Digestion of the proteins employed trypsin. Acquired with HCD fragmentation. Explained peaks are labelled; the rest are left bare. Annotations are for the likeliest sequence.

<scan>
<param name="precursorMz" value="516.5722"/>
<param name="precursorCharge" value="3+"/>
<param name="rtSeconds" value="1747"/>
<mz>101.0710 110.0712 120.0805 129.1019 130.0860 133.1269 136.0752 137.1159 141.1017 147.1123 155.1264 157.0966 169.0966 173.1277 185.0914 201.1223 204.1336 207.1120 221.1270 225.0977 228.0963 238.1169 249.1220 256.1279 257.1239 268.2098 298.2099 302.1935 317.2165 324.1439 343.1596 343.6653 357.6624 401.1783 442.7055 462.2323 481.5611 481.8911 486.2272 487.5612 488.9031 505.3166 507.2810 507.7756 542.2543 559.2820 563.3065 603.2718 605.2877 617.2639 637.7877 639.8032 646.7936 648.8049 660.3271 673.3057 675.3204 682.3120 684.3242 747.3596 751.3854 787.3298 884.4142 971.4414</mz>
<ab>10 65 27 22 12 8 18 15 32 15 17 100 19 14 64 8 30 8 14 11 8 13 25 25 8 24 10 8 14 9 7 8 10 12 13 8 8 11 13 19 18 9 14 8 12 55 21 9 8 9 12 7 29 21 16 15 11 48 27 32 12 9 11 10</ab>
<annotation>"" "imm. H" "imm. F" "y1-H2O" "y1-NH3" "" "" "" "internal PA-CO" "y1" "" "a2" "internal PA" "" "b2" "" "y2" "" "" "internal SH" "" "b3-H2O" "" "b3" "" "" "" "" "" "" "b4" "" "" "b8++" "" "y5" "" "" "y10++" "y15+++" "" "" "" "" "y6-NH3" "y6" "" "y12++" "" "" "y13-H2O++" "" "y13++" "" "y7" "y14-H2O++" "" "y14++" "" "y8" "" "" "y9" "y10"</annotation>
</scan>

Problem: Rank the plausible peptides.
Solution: SPASSFSHSTPSGNGK, probability 99%